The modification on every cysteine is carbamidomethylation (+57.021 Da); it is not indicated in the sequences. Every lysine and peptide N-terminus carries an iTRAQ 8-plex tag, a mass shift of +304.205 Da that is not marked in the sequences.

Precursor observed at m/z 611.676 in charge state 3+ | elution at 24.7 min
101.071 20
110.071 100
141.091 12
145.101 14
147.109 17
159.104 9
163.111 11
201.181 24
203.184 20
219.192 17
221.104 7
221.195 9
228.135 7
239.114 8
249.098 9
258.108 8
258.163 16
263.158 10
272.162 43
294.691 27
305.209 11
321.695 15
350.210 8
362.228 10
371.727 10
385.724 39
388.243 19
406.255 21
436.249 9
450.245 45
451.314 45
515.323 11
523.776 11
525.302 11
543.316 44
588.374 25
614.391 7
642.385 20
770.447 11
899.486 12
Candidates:
1. THVQEFAQHK, 0.99
Modifications: only the fixed ones
Molecular formula: C68[13C]14H129N23[15N]2O22
Monoisotopic mass: 1832.0154 Da
Matched intensity: 71%
Bond coverage: 8 of 9
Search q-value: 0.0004
Measured neutral mass: 1832.006 Da
Residues whose order the peaks leave open: A7-Q8
Fragment annotation: y1 +K = 451.314, y2 +H = 588.374, y2^2+ = 294.691, b1 +T = 406.255, b2 +H = 543.316, b2^2+ = 272.162, b3 +V = 642.385, b3^2+ = 321.695, b4 +Q = 770.447, b4^2+ = 385.724, b5 +E = 899.486, b5^2+ = 450.245, b6^2+ +F = 523.776, y3-NH3^2+ = 350.210, b2-H2O = 525.302, b2-H2O^2+ = 263.158, a2 = 515.323, a3 = 614.391, internal VQ = 228.135, internal QE = 258.108, immonium Q = 101.071, immonium H = 110.071, intact tag = 305.209

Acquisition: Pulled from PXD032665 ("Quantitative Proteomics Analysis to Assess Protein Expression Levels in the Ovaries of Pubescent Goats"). The sample under study is from Capra hircus. The digest was prepared with trypsin. For these measurements the instrument was Q Exactive HF.